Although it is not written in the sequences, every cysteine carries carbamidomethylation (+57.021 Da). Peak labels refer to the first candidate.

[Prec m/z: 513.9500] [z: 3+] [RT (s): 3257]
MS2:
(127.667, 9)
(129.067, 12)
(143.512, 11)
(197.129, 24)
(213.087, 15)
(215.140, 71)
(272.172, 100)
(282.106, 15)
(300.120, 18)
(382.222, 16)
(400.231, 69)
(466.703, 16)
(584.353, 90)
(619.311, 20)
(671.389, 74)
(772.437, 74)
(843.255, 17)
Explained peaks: [(272.17, "y2"), (400.23, "y3"), (584.35, "y5"), (671.39, "y6"), (772.44, "y7"), (382.22, "y3-H2O"), (215.14, "a2"), (213.09, "int(PD)"), (300.12, "int(PDS)")]
Proposed peptides:
- ELPDSLITSALQPR 90%
Mods: none | Elemental formula: C67H114N18O23 | Precursor error: -1.5 ppm | Explained intensity: 81% | Bonds covered: 5 of 13 | Protein match: Protein FAM13A (FAM13A, O94988) | Location: 123-136 | Protein's organism: Homo sapiens | Neutral mass: 1538.828 Da | Order not fixed by the main ion series: E1-I7, A10-L11, P13-R14

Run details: The material is from Homo sapiens. Protease: trypsin. Precursor fragmentation: HCD.